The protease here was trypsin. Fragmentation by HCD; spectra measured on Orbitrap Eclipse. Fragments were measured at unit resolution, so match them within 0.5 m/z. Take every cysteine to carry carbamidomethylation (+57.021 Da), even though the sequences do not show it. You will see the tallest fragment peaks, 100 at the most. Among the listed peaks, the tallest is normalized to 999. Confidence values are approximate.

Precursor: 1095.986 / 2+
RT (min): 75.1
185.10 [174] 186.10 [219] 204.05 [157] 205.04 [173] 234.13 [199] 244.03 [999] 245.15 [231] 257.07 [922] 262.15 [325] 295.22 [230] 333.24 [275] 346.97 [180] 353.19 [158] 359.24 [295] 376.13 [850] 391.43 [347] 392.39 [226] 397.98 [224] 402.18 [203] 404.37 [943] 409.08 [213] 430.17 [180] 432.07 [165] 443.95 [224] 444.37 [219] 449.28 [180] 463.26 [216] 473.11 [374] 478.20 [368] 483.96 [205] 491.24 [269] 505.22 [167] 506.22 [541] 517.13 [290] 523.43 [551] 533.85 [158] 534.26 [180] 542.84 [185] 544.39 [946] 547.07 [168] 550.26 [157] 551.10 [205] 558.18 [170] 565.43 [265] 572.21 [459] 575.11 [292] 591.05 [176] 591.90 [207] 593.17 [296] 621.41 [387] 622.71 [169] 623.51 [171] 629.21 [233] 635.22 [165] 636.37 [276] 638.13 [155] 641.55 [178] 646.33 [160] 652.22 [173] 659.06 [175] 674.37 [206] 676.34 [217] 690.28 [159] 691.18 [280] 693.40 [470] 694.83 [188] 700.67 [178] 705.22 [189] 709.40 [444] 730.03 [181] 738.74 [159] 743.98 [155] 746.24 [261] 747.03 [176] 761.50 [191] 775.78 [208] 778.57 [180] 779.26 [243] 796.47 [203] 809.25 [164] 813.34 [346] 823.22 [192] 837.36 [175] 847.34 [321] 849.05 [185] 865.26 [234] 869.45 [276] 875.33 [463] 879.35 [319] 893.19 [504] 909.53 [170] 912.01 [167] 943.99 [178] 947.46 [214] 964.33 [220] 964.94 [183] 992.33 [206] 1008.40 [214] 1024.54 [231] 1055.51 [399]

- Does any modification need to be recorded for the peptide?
  No modification to report.

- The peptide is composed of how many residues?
  The peptide has 20 residues.

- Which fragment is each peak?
  244.03: y2 | 391.43: y3 | 478.20: y4 | 565.43: y5 | 693.40: y6 | 879.35: y8 | 257.07: b3 | 404.37: b4 | 551.10: b5 | 638.13: b6 | 709.40: b7 | 796.47: b8 | 1055.51: b10 | 534.26: b5-NH3 | 779.26: b8-NH3

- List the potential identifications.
  AANFFSASCVPCADQSSFPK (0.99)

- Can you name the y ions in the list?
  y2, y3, y4, y5, y6 and y8.